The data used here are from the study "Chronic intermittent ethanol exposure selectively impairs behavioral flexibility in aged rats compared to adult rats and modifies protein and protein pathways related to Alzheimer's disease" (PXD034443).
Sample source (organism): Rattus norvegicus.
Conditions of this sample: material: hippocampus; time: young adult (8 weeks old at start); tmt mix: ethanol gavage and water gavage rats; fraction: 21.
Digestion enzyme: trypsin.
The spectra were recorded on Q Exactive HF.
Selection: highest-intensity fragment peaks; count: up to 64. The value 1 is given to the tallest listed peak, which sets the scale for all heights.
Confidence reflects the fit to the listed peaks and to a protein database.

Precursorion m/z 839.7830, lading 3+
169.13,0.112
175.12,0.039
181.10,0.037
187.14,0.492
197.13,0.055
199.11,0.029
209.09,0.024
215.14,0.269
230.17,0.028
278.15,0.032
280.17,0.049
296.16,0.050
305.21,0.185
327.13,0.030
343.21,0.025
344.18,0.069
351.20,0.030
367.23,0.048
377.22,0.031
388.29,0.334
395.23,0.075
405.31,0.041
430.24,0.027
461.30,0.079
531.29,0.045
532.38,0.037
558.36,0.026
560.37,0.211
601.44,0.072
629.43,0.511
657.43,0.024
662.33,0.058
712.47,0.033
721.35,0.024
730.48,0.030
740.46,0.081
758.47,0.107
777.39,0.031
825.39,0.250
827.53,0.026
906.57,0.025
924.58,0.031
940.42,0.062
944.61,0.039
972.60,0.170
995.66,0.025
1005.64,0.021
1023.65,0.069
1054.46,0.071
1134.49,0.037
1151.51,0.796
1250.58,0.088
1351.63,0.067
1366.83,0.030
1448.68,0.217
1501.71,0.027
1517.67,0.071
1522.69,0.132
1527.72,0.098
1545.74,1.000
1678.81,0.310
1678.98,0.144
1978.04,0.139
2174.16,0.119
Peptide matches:
1) TLEPVK[+304.2071]PPTVPNDYMTSPAR, probability 0.99
Error: +0.1 ppm
Explained intensity: 71%
Cleavages seen: 16 of 19
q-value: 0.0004
From protein: Abl interactor 1 (Abi1, Q9QZM5)
Location: 195-214
Protein's organism: Rattus norvegicus
Ions assigned:
169.13,0.112 (n/a)
175.12,0.039 (y1)
181.10,0.037 (int PT-H2O)
187.14,0.492 (a2)
197.13,0.055 (b2-H2O)
199.11,0.029 (int PT)
209.09,0.024 (n/a)
215.14,0.269 (b2)
230.17,0.028 (n/a)
278.15,0.032 (int PPT-H2O)
280.17,0.049 (n/a)
296.16,0.050 (int PPT)
305.21,0.185 (intact tag)
327.13,0.030 (int PND)
343.21,0.025 (y3)
344.18,0.069 (b3)
351.20,0.030 (n/a)
367.23,0.048 (n/a)
377.22,0.031 (n/a)
388.29,0.334 (n/a)
395.23,0.075 (int PPTV)
405.31,0.041 (n/a)
430.24,0.027 (y4)
461.30,0.079 (n/a)
531.29,0.045 (y5)
532.38,0.037 (int VK[+304.2071])
558.36,0.026 (n/a)
560.37,0.211 (n/a)
601.44,0.072 (n/a)
629.43,0.511 (int PVK[+304.2071])
657.43,0.024 (n/a)
662.33,0.058 (y6)
712.47,0.033 (n/a)
721.35,0.024 (n/a)
730.48,0.030 (n/a)
740.46,0.081 (n/a)
758.47,0.107 (int EPVK[+304.2071])
777.39,0.031 (n/a)
825.39,0.250 (y7)
827.53,0.026 (n/a)
906.57,0.025 (n/a)
924.58,0.031 (int PVK[+304.2071]PPT)
940.42,0.062 (y8)
944.61,0.039 (a6)
972.60,0.170 (b6)
995.66,0.025 (n/a)
1005.64,0.021 (n/a)
1023.65,0.069 (n/a)
1054.46,0.071 (y9)
1134.49,0.037 (y10-NH3)
1151.51,0.796 (y10)
1250.58,0.088 (y11)
1351.63,0.067 (y12)
1366.83,0.030 (b10)
1448.68,0.217 (y13)
1501.71,0.027 (n/a)
1517.67,0.071 (n/a)
1522.69,0.132 (n/a)
1527.72,0.098 (y14-H2O)
1545.74,1.000 (y14)
1678.81,0.310 (n/a)
1678.98,0.144 (n/a)
1978.04,0.139 (y15)
2174.16,0.119 (y17)